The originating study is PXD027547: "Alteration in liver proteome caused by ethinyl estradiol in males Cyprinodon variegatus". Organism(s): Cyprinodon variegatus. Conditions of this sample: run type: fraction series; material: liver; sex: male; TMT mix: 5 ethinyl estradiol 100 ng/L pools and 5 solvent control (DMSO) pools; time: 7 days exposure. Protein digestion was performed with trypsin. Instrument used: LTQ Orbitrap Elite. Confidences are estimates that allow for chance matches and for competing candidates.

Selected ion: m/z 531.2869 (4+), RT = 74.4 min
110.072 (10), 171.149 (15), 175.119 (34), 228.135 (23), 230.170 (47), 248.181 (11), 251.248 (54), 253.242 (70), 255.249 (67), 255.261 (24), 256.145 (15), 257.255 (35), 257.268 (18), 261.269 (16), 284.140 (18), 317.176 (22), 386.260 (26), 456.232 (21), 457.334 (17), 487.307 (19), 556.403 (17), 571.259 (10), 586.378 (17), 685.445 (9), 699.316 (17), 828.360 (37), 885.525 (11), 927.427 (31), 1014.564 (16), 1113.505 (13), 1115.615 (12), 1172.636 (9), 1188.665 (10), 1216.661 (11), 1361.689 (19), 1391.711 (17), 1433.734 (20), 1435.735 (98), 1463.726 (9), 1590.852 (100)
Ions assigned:
110.072,immonium H
175.119,y1
228.135,b3
230.170,intact tag
456.232,y4
571.259,y5
699.316,y6
828.360,y7
927.427,y8
1113.505,y9
Candidate sequences:
1. GAVVVK(+229.16)EPWVEQDSHGR (0.99)
Modified residues: a TMT 6/10/11-plex tag on K6; Elemental formula: C91[13C]4H149N26[15N]O28; Calculated monoisotopic mass: 2121.1170 Da; Intensity explained: 23%